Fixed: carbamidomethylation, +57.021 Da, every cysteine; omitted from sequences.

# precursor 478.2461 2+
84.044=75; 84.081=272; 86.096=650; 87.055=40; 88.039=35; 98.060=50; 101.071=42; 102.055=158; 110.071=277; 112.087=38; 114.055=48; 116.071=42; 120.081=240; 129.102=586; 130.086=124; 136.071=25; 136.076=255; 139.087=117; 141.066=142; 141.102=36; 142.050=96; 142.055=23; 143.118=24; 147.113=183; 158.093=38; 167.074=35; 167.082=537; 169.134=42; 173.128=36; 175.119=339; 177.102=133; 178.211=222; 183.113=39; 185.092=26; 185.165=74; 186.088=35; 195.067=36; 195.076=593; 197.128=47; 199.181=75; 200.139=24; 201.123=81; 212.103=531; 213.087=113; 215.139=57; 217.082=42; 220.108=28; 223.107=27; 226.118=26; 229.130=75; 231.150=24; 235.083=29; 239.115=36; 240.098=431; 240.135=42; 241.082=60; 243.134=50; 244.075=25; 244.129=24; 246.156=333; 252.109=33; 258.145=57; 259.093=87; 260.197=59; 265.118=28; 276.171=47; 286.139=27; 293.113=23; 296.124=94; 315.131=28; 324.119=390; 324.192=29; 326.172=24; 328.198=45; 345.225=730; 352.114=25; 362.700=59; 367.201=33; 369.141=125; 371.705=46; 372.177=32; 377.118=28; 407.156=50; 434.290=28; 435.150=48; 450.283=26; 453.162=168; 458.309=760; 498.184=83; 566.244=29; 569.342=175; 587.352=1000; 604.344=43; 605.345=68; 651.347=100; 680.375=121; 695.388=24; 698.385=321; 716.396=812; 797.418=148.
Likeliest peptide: [Glu->pyro-Glu]-EQELEGLR
Confidence: 0.55
Other possibilities: [Glu->pyro-Glu]-EQEELGLR [0.40]
Annotation, assuming the first: y1 = 175.119, y3 = 345.225, y5 = 587.352, y6 = 716.396, b2 = 240.098, b3 = 369.141, y1-NH3 = 158.093, y3-NH3 = 328.198, y5-H2O = 569.342, y6-H2O = 698.385, b3-NH3 = 352.114, a1 = 84.044, a2 = 212.103, int(ELE) = 372.177, imm L/I = 86.096, imm Q = 101.071, imm E = 102.055, imm R-NH3 = 112.087

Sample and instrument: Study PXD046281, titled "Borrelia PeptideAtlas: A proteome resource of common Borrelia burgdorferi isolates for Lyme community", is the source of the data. The sample was prepared from Borreliella burgdorferi. Experimental condition: run type: fraction series; strain: B31-5A4; extract: total proteome, high pH reversed-phase fractionation; fraction: fraction 5.